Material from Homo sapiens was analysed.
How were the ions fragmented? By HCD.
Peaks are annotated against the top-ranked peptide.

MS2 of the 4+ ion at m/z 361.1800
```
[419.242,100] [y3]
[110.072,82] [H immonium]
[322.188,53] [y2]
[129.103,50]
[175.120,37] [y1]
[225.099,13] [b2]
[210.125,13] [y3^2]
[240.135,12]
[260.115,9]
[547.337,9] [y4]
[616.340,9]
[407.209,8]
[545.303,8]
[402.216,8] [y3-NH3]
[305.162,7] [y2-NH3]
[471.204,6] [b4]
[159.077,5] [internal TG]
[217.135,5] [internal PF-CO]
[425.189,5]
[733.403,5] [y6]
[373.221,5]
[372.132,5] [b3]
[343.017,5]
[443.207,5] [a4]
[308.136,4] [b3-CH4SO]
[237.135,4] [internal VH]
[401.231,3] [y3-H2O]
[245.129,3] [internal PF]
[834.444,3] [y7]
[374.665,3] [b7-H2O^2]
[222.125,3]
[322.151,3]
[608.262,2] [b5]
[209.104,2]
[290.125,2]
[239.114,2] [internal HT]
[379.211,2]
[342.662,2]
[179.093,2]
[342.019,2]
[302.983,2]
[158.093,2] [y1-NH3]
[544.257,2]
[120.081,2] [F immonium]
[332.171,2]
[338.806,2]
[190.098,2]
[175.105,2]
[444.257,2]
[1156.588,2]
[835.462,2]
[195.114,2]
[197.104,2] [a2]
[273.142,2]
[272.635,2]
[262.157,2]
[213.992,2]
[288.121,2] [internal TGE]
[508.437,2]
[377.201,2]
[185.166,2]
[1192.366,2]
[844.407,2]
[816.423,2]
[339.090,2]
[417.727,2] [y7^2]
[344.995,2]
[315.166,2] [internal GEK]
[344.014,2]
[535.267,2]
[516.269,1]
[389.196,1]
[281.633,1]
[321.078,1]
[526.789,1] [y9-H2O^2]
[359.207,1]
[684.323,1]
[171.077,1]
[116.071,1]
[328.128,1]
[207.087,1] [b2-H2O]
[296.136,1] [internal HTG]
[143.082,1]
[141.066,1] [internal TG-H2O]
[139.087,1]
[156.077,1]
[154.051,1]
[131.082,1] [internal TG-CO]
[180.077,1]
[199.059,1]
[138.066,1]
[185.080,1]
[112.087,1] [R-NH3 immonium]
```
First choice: HSM[Oxidation]VHTGEKPFR (confident, 99%)
Modifications: oxidation on M3
Chemical formula: C62H96N20O18S
Monoisotopic mass: 1440.6932 Da
Error: -1.6 ppm
Explained intensity: 67%
Backbone bonds with an ion: 9 of 11